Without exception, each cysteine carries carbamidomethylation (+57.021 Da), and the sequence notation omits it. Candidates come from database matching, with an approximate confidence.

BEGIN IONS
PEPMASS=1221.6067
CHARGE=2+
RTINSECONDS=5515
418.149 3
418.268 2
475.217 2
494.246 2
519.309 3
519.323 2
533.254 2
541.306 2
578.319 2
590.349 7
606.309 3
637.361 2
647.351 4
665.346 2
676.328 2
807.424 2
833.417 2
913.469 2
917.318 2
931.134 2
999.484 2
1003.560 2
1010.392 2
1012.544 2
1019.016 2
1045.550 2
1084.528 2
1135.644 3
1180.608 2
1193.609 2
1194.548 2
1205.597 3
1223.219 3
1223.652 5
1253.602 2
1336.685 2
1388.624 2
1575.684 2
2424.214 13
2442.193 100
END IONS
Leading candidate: IYESLSGTDILDTIDSEATGTLK
Match confidence: 60%
Marked peaks:
ion	m/z
y4	418.268
b4-H2O	475.217
y5	519.309
a5	578.319
y6	590.349
b5	606.309
b8-H2O	833.417
y20++	1019.016
precursor	2442.193

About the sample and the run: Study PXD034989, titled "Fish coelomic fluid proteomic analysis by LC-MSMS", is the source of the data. Protein cleavage by trypsin. Instrument | timsTOF Pro.